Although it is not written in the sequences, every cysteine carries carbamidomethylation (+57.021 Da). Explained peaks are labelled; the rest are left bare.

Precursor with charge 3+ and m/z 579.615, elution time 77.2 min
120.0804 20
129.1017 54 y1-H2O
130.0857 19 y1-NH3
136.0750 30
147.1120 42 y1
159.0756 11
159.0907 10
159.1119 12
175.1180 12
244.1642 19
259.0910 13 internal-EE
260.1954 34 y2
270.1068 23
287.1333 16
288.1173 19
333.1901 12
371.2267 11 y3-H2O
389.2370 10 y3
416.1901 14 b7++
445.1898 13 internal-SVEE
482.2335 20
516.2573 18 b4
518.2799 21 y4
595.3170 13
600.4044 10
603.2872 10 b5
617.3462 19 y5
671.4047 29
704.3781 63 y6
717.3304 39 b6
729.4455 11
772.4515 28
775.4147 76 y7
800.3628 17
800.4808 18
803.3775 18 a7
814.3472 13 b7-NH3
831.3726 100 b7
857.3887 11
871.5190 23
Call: DRMLSNNMASVEELK
Estimated confidence: 99%
Chemical formula: C70H121N21O26S2 | Theoretical neutral mass: 1735.8233 Da | Share of listed intensity explained: 62% | Source protein: Pyruvate dehydrogenase E1 component subunit alpha (pdha1a, A0A671TQF2) | Position in protein: 335-349 | Species: Sparus aurata | Measured neutral mass: 1735.823 Da
Apparently also in the isolation window: TGQAAELGGLLK, 2+, precursor 579.33. Ions: 159.0756 is b2, 287.1333 is b3, 600.4044 is y6, 729.4455 is y7, 800.4808 is y8, 871.5190 is y9

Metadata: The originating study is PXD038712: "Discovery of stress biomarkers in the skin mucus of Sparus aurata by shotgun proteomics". The sample was obtained from Sparus aurata. Recorded for this sample: material: skin mucus; treatment: hypoxia. Enzyme used for proteolysis: trypsin. The mass spectrometer was Q Exactive.